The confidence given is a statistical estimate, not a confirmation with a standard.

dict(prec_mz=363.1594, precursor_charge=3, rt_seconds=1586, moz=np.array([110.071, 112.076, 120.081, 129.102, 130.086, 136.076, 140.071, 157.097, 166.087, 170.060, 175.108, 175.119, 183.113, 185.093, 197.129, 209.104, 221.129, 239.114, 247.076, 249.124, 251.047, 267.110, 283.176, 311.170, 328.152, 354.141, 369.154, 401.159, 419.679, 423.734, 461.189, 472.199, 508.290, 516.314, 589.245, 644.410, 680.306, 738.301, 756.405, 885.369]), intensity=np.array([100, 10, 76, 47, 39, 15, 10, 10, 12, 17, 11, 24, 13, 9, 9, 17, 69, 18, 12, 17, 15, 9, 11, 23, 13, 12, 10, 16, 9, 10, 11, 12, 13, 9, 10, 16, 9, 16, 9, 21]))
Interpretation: TTFEHAHNM
Assignment confidence: 99%
Other candidates: -
PTMs: none
Formula: C46H66N14O15S
Explained intensity: 36%
Bonds covered: 4 of 8
From protein: Elongation factor 2 (EEF2, P13639)
Location: 486-494
Observed mass: 1086.456 Da
Residues the ladder does not order: E4-H5, H7-M9
Identified fragments:
m/z 401.159: y3
m/z 472.199: y4
m/z 738.301: y6
m/z 885.369: y7
m/z 247.076: y2-NH3
m/z 185.093: b2-H2O
m/z 461.189: b8-NH3 2+
m/z 175.108: a2
m/z 110.071: imm. H
m/z 120.081: imm. F

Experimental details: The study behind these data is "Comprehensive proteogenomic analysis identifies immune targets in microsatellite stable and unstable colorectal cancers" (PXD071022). Organism of origin: Homo sapiens. The sample: material: primary tumor tissue (colon); clinical group: colorectal adenocarcinoma; extract: HLA class I peptides (W6/32 immunoprecipitation). Digestion enzyme: none used. Instrument for these spectra: Orbitrap Ascend.